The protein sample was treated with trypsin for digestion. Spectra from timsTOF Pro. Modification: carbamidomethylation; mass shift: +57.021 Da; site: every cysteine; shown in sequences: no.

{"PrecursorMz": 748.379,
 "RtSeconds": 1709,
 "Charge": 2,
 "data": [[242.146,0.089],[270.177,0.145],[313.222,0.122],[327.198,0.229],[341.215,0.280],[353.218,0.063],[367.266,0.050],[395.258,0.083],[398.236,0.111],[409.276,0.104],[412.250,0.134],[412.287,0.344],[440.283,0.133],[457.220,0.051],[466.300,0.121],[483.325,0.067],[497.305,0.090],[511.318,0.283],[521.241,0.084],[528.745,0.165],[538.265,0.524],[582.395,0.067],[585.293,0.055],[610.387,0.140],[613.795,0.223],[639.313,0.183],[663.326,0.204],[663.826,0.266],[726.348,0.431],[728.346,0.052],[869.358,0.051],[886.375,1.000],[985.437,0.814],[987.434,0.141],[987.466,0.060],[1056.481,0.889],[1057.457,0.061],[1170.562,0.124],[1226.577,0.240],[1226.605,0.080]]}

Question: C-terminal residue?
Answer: Residue: arginine (R).

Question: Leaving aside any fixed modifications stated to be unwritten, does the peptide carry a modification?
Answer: The answer is no.

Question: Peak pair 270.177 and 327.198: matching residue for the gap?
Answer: The spacing comes out at 57.021. That corresponds to glycine (G), residue mass 57.021.

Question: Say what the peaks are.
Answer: int GLA 242.146, b3 270.177, b4 327.198, int VGLA 341.215, a5 412.287, b5 440.283, a6 483.325, b6 511.318, y4-17 521.241, y9^2 528.745, y4 538.265, a7 582.395, y10^2 585.293, b7 610.387, y11^2 613.795, y5 639.313, y12^2 663.326, y12^2 iso1 663.826, y6 726.348, y7-17 869.358, y7 886.375, y8 985.437, y9 1056.481, y11 1226.605

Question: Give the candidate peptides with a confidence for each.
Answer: GLVGLAVCSTPHER
Estimated confidence: secure, 99%
Other possibilities: nothing close

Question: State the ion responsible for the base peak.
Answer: Peak m/z 886.375 -> y7: the last 7 residues (CSTPHER), charge 1+.